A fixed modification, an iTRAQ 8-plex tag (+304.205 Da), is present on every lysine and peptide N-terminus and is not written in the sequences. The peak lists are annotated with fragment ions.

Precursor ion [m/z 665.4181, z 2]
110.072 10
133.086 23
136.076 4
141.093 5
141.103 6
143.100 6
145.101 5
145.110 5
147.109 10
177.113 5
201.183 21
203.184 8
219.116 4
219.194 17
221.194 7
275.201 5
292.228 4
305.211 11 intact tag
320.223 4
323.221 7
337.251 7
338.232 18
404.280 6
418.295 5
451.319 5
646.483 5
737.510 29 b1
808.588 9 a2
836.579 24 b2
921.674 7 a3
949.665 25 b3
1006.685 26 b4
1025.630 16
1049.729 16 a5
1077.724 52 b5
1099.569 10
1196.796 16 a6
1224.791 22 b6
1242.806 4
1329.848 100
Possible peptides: {"KVLGAFS": "probable, 95%"}
Modifications: only the fixed ones
Elemental formula: C48[13C]14H104N14[15N]2O15
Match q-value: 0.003
Neutral mass: 1328.822 Da
Termini: one end was not made by the enzyme
Residues the ladder does not order: none

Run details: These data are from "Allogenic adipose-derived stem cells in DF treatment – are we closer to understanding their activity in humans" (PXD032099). Sample species: Homo sapiens. Experimental condition: material: wound scraping; clinical group: neuropathic diabetic foot ulcer. The proteins had been digested by trypsin. What were the spectra measured on? Q Exactive. Fragments with a clear isotope pattern were recalculated as singly charged ions.